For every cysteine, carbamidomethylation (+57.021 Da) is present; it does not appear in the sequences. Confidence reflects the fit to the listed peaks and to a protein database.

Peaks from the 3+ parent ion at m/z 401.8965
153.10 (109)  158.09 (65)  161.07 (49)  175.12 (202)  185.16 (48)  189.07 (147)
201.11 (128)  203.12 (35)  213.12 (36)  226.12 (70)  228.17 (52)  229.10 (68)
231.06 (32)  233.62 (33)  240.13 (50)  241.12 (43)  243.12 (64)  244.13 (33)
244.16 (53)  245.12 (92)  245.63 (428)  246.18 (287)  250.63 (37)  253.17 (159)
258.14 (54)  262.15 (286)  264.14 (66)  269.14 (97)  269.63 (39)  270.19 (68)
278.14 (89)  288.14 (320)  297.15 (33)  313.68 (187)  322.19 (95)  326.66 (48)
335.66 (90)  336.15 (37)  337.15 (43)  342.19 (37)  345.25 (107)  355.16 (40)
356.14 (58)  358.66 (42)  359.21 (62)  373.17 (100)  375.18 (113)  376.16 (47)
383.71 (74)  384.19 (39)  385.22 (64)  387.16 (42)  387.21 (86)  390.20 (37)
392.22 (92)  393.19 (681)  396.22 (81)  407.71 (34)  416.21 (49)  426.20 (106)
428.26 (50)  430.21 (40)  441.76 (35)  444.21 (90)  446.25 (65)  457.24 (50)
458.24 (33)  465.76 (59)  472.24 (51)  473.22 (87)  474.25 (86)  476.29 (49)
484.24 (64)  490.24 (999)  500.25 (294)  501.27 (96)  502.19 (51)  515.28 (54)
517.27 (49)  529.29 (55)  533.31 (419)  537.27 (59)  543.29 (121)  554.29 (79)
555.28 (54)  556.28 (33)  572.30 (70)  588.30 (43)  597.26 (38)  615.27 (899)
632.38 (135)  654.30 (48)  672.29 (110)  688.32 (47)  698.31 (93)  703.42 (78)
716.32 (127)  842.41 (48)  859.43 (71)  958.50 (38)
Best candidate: KEDKAVGMVVK 99%
Modified residues: none
Elemental formula: C52H94N14O16S
Calculated monoisotopic mass: 1202.6693 Da
Share of listed intensity explained: 20%
Backbone bonds with an ion: 9 of 10
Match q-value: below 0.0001
Order not shown by the fragments: K1-E2
Assignments: y5 533.31, y2 246.18, y6 632.38, y3 345.25, b3 373.17, b4 501.27, b5-NH3++ 278.14, p-NH3+++ 396.22, b5-H2O 554.29, y7 703.42, b8 859.43, b5 572.30, b4-NH3 484.24, b3-NH3 356.14, b10++ 529.29, b2 258.14, y2-H2O 228.17, b2-H2O 240.13, y4 476.29, b8-NH3 842.41, b2-NH3 241.12, b3-H2O 355.16, b9 958.50
Likely co-fragmented peptide: LRDDDTPMSR (3+), giving y1 175.12, y2 262.15, b2 270.19, b3 385.22, y3 393.19, y4 490.24, b4 500.25, b5 615.27, b6 716.32

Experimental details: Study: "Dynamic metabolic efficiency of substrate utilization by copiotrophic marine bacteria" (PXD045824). Species in the dataset: Alteromonas macleodii and Ruegeria pomeroyi DSS-3. The digestion used trypsin. Acquisition was done on Orbitrap Fusion.